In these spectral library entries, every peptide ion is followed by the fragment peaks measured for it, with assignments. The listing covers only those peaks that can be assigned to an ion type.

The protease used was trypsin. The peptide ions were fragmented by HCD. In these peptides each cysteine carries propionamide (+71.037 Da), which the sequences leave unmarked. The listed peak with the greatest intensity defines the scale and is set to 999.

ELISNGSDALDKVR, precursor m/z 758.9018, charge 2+
175.12 257 y1
201.12 89 int IS
215.14 663 a2
225.12 141 b2-H2O
243.13 915 b2
274.19 85 y2
300.15 251 int DAL
338.21 101 b3-H2O
356.22 110 b3
402.28 279 y3
425.24 77 b4-H2O
517.31 115 y4
537.78 92 y10(2+)
581.30 296 y11(2+)
630.39 96 y5
637.84 244 y12(2+)
701.43 256 y6
749.89 201 precursor-H2O(2+)
816.46 163 y7
903.49 179 y8
960.51 454 y9
1057.53 88 y10-NH3
1074.55 343 y10
1144.56 194 y11-NH3
1161.58 999 y11
1274.67 171 y12
ID confidence: 0.99

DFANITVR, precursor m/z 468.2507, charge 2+
72.08 220 imm V
74.06 45 imm T
86.10 648 imm L/I
88.04 97 a1
120.08 304 imm F
173.13 44 int TV-CO
175.12 296 y1
186.09 33 int AN
201.12 37 int TV
235.11 999 a2
263.10 243 b2
274.19 37 y2
375.23 154 y3
488.32 100 y4
585.34 34 y5-NH3
602.36 158 y5
673.40 326 y6
ID confidence: 0.99

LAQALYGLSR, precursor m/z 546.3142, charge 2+
84.04 302 imm Q-NH3
86.10 999 imm L/I
101.07 627 imm Q
136.08 268 imm Y
157.13 543 a2
172.11 70 int AQ-CO
175.12 152 y1
185.13 356 b2
200.10 235 int AQ
245.13 61 y2-NH3
262.15 128 y2
271.14 127 int AQA
295.18 46 b3-H2O
296.16 46 b3-NH3
313.19 349 b3
367.20 39 b4-NH3
375.23 60 y3
384.22 191 b4
432.26 534 y4
445.25 59 y8-H2O(2+)
578.30 44 y5-NH3
595.32 798 y5
708.40 574 y6
779.44 708 y7
890.47 117 y8-NH3
907.50 251 y8
978.54 144 y9
ID confidence: 0.99

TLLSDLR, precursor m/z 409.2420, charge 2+
60.05 27 imm S
74.06 64 a1
86.10 395 imm L/I
158.09 22 y1-NH3
173.13 22 int LS-CO
175.12 128 y1
187.14 999 a2
197.13 16 b2-H2O
201.12 29 int LS
215.14 161 b2
271.17 25 y2-NH3
288.20 505 y2
316.15 22 int LSD
403.23 16 y3
490.26 63 y4
603.35 197 y5
ID confidence: 0.99